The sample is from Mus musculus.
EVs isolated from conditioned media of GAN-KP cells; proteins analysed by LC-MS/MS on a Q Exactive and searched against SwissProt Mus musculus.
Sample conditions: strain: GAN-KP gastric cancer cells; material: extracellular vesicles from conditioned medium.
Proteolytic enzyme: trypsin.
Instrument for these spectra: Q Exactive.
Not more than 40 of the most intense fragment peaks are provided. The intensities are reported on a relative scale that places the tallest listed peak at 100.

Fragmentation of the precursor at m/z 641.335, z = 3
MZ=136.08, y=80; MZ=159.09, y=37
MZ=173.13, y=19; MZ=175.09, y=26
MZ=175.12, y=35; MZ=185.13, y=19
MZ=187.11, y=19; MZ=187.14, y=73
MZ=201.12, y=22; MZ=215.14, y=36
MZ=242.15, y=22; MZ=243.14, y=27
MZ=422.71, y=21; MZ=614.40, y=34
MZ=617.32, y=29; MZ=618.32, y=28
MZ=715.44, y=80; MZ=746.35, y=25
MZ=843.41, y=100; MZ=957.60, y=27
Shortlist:
#1 AGLLALEFYTPEAANWR (high)
Mods: none
Molecular formula: C90H132N22O25
Intensity explained: 51%
From protein: Dipeptidyl peptidase 3 (Dpp3, Q99KK7)
Residues: 549-565
Protein's organism: Mus musculus
Ions assigned:
  136.08 imm. Y
  159.09 imm. W
  175.12 y1+
  185.13 internal LA
  215.14 internal LE-CO
  242.15 b3+
  243.14 internal LE
  617.32 y5+
  843.41 y7+